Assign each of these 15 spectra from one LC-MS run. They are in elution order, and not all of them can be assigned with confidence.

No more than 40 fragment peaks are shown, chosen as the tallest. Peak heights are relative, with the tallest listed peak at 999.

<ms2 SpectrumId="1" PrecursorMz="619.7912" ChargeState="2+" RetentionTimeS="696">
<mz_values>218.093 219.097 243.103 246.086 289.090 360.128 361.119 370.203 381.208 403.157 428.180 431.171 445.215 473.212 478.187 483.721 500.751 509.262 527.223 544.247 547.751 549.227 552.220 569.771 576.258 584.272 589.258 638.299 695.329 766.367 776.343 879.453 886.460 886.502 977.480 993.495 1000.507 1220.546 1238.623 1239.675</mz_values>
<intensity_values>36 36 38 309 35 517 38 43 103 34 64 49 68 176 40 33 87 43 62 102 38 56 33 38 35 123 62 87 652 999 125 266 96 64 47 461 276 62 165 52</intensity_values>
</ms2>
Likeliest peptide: [+43.0058]-AMNIAGEQYAK
Confidence: low
Lower-ranked matches: none close
Precursor neutral mass: 1237.568 Da
Explained peaks:
218.09 → a2+
246.09 → b2+
360.13 → b3+
381.21 → y3+
445.22 → a4+
473.21 → b4+
478.19 → int GEQY
509.26 → y4+
527.22 → b5-NH3+
544.25 → b5+
638.30 → y5+
695.33 → y6+
766.37 → y7+
879.45 → y8+
993.50 → y9+

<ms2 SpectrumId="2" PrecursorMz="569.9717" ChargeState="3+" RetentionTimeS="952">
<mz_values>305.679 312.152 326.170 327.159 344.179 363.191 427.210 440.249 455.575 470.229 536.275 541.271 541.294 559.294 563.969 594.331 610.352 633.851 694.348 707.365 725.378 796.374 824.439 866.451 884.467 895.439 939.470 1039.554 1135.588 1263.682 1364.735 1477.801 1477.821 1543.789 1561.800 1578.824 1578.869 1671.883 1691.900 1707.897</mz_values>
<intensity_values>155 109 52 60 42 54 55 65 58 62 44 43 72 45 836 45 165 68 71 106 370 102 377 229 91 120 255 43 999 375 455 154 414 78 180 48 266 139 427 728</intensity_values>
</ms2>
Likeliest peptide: ETITKPVDVDSK[+14.0157]YAK
Confidence: medium
Lower-ranked matches: ETITKPVDVDSKYAK[+14.0157] (very low)
Precursor neutral mass: 1706.893 Da
Explained peaks (top candidate):
305.68 → y5++
312.15 → int PVD
326.17 → b3-H2O+
344.18 → b3+
363.19 → y6++
427.21 → b4-H2O+
440.25 → int KPVD
541.27 → b10-NH3++
559.29 → y10-H2O++
563.97 → prec-H2O+++
610.35 → y5+
707.37 → y6-H2O+
725.38 → y6+
824.44 → y7+
866.45 → b8-H2O+
884.47 → b8+
939.47 → y8+
1135.59 → y10+
1263.68 → y11+
1364.74 → y12+
1477.82 → y13+
1543.79 → b14-H2O+
1561.80 → b14+
1578.87 → y14+
1707.90 → prec+

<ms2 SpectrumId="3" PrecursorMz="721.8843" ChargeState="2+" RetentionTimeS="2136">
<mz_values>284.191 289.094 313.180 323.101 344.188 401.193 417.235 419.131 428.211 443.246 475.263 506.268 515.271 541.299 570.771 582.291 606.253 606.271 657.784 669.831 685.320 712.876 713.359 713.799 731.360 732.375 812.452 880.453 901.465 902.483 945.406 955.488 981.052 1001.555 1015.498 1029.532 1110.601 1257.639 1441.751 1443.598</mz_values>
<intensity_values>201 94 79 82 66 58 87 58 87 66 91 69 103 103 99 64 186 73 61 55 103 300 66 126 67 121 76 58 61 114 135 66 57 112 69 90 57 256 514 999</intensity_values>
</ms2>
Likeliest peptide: ALVEQGIEQGIER with an M+1 precursor
Confidence: medium
Lower-ranked matches: none close
Precursor neutral mass: 1441.754 Da (M+1 peak)
Explained peaks:
284.19 → b3+
428.21 → int EQGI
506.27 → y9-H2O++
515.27 → y9++
541.30 → b5+
712.88 → prec-NH3++
713.36 → y6-H2O+
731.36 → y6+
901.47 → y8+
1029.53 → y9+
1257.64 → y11+
1441.75 → prec+

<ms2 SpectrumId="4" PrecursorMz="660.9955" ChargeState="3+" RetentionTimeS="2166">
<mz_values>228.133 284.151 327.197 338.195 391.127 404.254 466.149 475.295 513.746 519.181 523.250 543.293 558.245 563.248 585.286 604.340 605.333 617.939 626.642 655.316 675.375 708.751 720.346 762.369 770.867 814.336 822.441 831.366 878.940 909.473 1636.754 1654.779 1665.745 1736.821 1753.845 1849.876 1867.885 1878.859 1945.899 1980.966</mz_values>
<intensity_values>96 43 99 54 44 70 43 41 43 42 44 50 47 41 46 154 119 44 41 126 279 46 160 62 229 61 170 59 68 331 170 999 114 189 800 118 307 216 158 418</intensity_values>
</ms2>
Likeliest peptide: not identified
Precursor neutral mass: 1979.965 Da

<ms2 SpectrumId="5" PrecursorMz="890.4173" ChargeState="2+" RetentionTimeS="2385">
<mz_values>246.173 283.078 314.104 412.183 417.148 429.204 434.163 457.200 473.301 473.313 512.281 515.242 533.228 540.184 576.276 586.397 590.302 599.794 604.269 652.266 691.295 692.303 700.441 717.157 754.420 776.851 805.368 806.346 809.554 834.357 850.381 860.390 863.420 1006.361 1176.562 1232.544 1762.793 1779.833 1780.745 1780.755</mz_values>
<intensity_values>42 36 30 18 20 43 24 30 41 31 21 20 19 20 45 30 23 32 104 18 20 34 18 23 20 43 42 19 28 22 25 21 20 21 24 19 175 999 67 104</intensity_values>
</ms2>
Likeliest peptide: [+57.0215]-IGDNFSNDC[+57.0215]NIQVVK
Confidence: low
Lower-ranked matches: none close
Precursor neutral mass: 1778.820 Da
Explained peaks:
429.20 → a4+
457.20 → b4+
473.31 → y4+
576.28 → a5+
586.40 → y5+
604.27 → b5+
691.30 → b6+
700.44 → y6+
776.85 → y13++
805.37 → y14++
1176.56 → y10+
1779.83 → prec+

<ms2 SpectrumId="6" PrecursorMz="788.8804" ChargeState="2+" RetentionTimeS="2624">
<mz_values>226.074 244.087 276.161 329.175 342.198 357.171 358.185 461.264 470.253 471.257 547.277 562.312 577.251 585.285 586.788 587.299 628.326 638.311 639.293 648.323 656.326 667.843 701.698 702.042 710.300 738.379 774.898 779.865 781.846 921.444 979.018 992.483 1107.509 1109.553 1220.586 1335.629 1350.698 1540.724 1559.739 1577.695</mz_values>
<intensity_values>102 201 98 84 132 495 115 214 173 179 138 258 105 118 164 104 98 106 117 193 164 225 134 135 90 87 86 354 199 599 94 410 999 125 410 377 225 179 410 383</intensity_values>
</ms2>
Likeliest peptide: NELLDAMNNTGASVK
Confidence: fairly high
Lower-ranked matches: none close
Modifications: none | Intensity explained: 56% | Precursor neutral mass: 1575.746 Da | Cleavage: one end was not made by the enzyme
Explained peaks:
244.09 → b2+
329.18 → a3+
342.20 → int LLD
357.17 → b3+
461.26 → y5+
470.25 → b4+
562.31 → y6+
585.29 → b5+
628.33 → a6+
638.31 → b6-H2O+
639.29 → b6-NH3+
656.33 → b6+
779.87 → prec-H2O++
921.44 → y9+
992.48 → y10+
1107.51 → y11+
1220.59 → y12+

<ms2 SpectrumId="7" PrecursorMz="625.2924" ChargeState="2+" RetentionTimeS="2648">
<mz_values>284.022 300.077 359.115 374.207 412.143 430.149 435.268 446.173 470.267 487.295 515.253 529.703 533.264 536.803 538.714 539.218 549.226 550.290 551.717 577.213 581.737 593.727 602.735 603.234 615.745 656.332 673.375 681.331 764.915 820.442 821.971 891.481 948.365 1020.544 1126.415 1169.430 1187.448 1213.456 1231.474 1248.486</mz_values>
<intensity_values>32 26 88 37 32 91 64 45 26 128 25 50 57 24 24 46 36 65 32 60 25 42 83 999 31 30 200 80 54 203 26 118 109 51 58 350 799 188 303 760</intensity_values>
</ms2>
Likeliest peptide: NDEAFWIQAR
Confidence: high
Lower-ranked matches: none close
Modifications: none | Intensity explained: 19% | Precursor neutral mass: 1248.570 Da | Cleavage: one end was not made by the enzyme
Explained peaks:
359.12 → b3+
374.21 → y3+
412.14 → b4-H2O+
430.15 → b4+
470.27 → y4-NH3+
487.30 → y4+
549.23 → a5+
577.21 → b5+
673.38 → y5+
820.44 → y6+
891.48 → y7+

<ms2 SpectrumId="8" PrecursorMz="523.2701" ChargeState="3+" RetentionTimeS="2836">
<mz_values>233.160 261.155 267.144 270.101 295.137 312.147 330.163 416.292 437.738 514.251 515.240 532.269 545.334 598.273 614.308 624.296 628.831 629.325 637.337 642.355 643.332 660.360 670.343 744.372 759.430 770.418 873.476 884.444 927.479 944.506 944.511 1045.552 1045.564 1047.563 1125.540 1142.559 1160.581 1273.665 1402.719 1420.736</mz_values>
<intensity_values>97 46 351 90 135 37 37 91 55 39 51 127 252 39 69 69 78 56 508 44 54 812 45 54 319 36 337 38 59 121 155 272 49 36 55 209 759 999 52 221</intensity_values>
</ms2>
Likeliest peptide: no confident match
Precursor neutral mass: 1566.788 Da

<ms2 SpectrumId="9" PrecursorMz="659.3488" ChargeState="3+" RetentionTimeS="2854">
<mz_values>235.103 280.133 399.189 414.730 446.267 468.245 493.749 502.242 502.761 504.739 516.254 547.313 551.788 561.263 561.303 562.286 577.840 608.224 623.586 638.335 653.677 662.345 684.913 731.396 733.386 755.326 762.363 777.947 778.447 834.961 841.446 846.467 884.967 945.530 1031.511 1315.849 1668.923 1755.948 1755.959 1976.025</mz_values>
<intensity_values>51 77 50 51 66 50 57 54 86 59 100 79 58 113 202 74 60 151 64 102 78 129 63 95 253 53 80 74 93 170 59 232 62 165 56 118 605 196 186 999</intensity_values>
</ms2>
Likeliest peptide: [+57.0215]-YSNGEPVKVVIADTTIGR
Confidence: fairly high
Lower-ranked matches: none close
Modifications: carbamidomethylation on the N-terminus | Intensity explained: 69% | Precursor neutral mass: 1975.025 Da
Explained peaks:
280.13 → a2+
414.73 → y8-H2O++
446.27 → y4+
516.25 → b9++
547.31 → y5+
577.84 → y11-H2O++
608.22 → b5+
653.68 → prec-NH3+++
662.35 → y6+
684.91 → y13++
733.39 → y7+
777.95 → y15++
778.45 → y15++ isotope
834.96 → y16++
846.47 → y8+
945.53 → y9+
1031.51 → b9+
1668.92 → y16+
1755.96 → y17+
1976.03 → prec+

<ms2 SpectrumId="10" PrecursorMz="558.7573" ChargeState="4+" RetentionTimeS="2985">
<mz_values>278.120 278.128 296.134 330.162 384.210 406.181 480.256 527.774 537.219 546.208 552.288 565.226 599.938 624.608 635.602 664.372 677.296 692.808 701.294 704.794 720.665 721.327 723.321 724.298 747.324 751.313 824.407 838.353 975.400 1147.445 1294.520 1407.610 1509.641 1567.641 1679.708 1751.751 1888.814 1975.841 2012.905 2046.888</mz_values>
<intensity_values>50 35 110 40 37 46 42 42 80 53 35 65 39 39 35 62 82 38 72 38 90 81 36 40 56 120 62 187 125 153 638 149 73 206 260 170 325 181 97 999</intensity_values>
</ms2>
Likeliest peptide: ALASHALC[+57.0215]IFGDHSDVMAC[+57.0215]R with an M+1 precursor
Confidence: high
Lower-ranked matches: none close
Modifications: carbamidomethylation on C8 and carbamidomethylation on C19 | Intensity explained: 76% | Precursor neutral mass: 2231.000 Da (M+1 peak)
Explained peaks:
278.12 → int ASH-H2O
296.13 → int ASH
406.18 → y3+
480.26 → b5+
537.22 → y4+
565.23 → y10-H2O++
664.37 → b7+
720.67 → y19+++
751.31 → y6+
824.41 → b8+
838.35 → y7+
975.40 → y8+
1147.45 → y10+
1294.52 → y11+
1407.61 → y12+
1567.64 → y13+
1751.75 → y15+
1888.81 → y16+
1975.84 → y17+
2046.89 → y18+

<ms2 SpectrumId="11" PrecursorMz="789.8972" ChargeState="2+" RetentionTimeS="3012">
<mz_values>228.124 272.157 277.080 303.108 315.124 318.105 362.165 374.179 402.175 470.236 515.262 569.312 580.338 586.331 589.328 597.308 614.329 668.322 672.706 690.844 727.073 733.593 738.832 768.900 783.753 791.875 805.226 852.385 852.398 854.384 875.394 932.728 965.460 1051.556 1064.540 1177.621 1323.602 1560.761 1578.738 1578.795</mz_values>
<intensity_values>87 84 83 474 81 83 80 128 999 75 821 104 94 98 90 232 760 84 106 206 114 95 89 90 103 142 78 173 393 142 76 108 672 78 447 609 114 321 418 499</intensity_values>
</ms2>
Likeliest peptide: [+57.0215]-MNVLVINC[+57.0215]GSSSLK
Confidence: very low
Lower-ranked matches: none close
Precursor neutral mass: 1577.780 Da
Explained peaks:
303.11 → b2+
374.18 → a3+
402.18 → b3+
515.26 → b4+
586.33 → a5+
589.33 → y11++
597.31 → b5-NH3+
614.33 → b5+
852.39 → y8+
965.46 → y9+
1064.54 → y10+
1177.62 → y11+
1578.80 → prec+

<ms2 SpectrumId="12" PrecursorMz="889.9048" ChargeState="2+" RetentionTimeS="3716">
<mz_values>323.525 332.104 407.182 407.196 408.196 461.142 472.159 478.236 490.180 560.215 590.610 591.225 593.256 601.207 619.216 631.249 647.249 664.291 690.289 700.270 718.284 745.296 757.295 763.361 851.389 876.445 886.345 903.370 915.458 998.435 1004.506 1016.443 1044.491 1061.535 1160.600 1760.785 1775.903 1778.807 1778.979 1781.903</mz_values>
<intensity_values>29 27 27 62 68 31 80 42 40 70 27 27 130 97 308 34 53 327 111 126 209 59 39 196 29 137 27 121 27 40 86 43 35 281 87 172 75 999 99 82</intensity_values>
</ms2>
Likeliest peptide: SASDEEVGQLVADAMEK
Confidence: high
Lower-ranked matches: none close
Modifications: none | Intensity explained: 80% | Precursor neutral mass: 1777.795 Da | Cleavage: one end was not made by the enzyme
Explained peaks:
407.20 → y3+
472.16 → b5-H2O+
478.24 → y4+
490.18 → b5+
591.23 → a6+
593.26 → y5+
601.21 → b6-H2O+
619.22 → b6+
664.29 → y6+
690.29 → a7+
700.27 → b7-H2O+
718.28 → b7+
757.30 → b8-H2O+
763.36 → y7+
876.45 → y8+
886.35 → b9-NH3+
903.37 → b9+
998.44 → b10-H2O+
1004.51 → y9+
1016.44 → b10+
1044.49 → y10-NH3+
1061.54 → y10+
1160.60 → y11+
1778.81 → prec+

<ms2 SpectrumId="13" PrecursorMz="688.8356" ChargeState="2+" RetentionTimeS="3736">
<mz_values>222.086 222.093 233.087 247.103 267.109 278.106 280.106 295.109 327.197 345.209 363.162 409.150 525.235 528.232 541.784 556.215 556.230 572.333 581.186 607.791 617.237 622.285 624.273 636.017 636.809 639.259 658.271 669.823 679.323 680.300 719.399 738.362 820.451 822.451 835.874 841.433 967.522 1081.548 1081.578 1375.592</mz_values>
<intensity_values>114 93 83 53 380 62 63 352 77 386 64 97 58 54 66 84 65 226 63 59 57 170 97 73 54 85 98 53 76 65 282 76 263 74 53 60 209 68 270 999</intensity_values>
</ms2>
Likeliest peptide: MYNFTFNIPTK with an M+1 precursor
Confidence: high
Lower-ranked matches: none close
Modifications: none | Intensity explained: 50% | Precursor neutral mass: 1375.657 Da (M+1 peak)
Explained peaks:
267.11 → a2+
295.11 → b2+
327.20 → y3-H2O+
345.21 → y3+
363.16 → int NFT
409.15 → b3+
556.22 → b4+
572.33 → y5+
639.26 → b5-H2O+
679.32 → prec-H2O++
719.40 → y6+
820.45 → y7+
967.52 → y8+
1081.58 → y9+

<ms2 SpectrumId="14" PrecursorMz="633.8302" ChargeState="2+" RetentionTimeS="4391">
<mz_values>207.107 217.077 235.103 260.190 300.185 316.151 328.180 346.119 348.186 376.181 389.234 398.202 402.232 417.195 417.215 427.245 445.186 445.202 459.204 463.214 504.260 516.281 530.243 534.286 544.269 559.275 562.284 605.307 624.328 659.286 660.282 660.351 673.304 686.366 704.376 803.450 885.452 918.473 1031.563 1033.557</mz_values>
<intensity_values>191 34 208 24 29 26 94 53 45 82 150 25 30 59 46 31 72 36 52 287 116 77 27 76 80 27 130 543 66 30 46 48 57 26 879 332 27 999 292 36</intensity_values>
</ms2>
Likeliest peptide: SFIDVVTDELK with an M+1 precursor
Confidence: high
Lower-ranked matches: none close
Modifications: none | Intensity explained: 85% | Precursor neutral mass: 1265.646 Da (M+1 peak)
Explained peaks:
235.10 → b2+
260.19 → y2+
346.12 → int TDE
348.19 → b3+
376.18 → int FID
389.23 → y3+
402.23 → y7++
445.19 → int VTDE
445.20 → b4-H2O+
459.20 → int TDEL
463.21 → b4+
504.26 → y4+
516.28 → y9++
534.29 → a5+
544.27 → b5-H2O+
562.28 → b5+
605.31 → y5+
624.33 → prec-H2O++
686.37 → y6-H2O+
704.38 → y6+
803.45 → y7+
918.47 → y8+
1031.56 → y9+

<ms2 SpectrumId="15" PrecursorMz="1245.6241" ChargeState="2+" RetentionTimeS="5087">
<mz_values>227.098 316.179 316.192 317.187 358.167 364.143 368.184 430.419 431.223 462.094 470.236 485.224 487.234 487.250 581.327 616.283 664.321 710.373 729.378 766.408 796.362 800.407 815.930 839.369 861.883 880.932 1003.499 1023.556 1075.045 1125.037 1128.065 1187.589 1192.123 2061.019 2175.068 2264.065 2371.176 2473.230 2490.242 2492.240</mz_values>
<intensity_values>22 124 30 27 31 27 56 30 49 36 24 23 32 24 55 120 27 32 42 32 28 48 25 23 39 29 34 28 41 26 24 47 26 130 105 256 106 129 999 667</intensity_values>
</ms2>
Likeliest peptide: ILPEQQGDFEKLYEALEGNPVT
Confidence: fairly high
Lower-ranked matches: none close
Modifications: none | Intensity explained: 55% | Precursor neutral mass: 2489.234 Da | Cleavage: one end was not made by the enzyme
Explained peaks:
316.19 → y3+
487.25 → y5+
581.33 → b5+
616.28 → y6+
729.38 → y7+
766.41 → b7+
800.41 → y8+
1187.59 → y11-H2O+
2061.02 → b18+
2175.07 → b19+
2264.07 → y20+
2371.18 → b21+
2490.24 → prec+

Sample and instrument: Peptides were generated by digestion with trypsin.